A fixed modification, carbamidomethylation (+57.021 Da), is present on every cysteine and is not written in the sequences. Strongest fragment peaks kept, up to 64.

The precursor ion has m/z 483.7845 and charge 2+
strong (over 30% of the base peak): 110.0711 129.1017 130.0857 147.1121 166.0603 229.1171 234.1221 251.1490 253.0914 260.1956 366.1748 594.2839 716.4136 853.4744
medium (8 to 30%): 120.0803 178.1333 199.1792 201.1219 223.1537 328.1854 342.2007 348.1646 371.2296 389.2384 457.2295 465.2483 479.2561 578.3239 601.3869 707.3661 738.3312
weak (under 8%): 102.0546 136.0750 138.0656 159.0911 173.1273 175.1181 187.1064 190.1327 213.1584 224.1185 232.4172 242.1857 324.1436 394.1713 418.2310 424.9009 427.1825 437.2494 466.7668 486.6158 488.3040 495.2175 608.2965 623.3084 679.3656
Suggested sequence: LHDLVELK
Conf.: firm
Share of listed intensity explained: 74% | Bond coverage: 7 of 7
Peak assignments:
imm. E: 102.0546
imm. H: 110.0711
y1-H2O: 129.1017
y1-NH3: 130.0857
y1: 147.1121
internal-DL-CO: 201.1219
internal-LV: 213.1584
a2: 223.1537
internal-DL: 229.1171
y2-H2O: 242.1857
b2: 251.1490
internal-HD: 253.0914
y2: 260.1956
internal-DLV: 328.1854
internal-LVE: 342.2007
b3-H2O: 348.1646
b3: 366.1748
y3-H2O: 371.2296
y3: 389.2384
y7-H2O 2+: 418.2310
internal-DLVE: 457.2295
b4: 479.2561
y4: 488.3040
b5: 578.3239
y5: 601.3869
b6: 707.3661
y6: 716.4136
y7: 853.4744

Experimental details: Protein cleavage by trypsin. Note that the instrument was Q Exactive. Multiply charged fragments may be listed at their singly charged m/z, since the data were charge-deconvoluted.